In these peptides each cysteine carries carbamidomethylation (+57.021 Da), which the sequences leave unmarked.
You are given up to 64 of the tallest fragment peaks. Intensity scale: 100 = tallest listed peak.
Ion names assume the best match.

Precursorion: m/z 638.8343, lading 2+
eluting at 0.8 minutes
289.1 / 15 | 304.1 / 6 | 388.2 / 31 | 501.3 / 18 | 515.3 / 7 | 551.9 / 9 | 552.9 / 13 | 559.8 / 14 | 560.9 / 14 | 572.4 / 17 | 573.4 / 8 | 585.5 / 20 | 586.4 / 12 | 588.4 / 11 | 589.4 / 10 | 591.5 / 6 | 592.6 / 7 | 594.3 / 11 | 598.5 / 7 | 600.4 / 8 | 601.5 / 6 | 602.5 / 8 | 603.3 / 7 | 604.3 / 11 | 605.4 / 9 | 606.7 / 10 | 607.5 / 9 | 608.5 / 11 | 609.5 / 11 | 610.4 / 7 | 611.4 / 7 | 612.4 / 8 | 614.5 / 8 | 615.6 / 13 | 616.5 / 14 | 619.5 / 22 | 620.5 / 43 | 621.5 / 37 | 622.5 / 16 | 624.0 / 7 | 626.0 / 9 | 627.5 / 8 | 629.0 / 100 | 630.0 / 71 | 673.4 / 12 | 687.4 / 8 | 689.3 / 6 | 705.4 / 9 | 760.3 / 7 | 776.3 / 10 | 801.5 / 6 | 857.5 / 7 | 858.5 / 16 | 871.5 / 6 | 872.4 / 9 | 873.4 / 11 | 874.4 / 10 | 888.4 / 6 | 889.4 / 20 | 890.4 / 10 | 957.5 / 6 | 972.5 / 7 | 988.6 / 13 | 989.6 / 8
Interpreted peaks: y2+ +NR (289.1), y3+ +V (388.2), y4+ +I (501.3), y5+ +A (572.4), y6+ +T (673.4), y7+ +Q (801.5), y8+ +G (858.5), y9+ +V (957.5), b6+ (604.3), b7+ +T (705.4), b8+ +A (776.3), b9+ +I (889.4), b10+ +V (988.6), b7-H2O+ (687.4), b9-H2O+ (871.5), b9-NH3+ (872.4), y5+ isotope (573.4), b9+ isotope (890.4), b10+ isotope (989.6)
Best candidate: GVM(+31.99)VGQTAIVNR
Confidence in the match: 0.80
Other candidates: something else - 0.20

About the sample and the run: Proteolysis: trypsin. Data acquired on LTQ Orbitrap Velos. Fragment masses are of low resolution, good to about 0.5 m/z.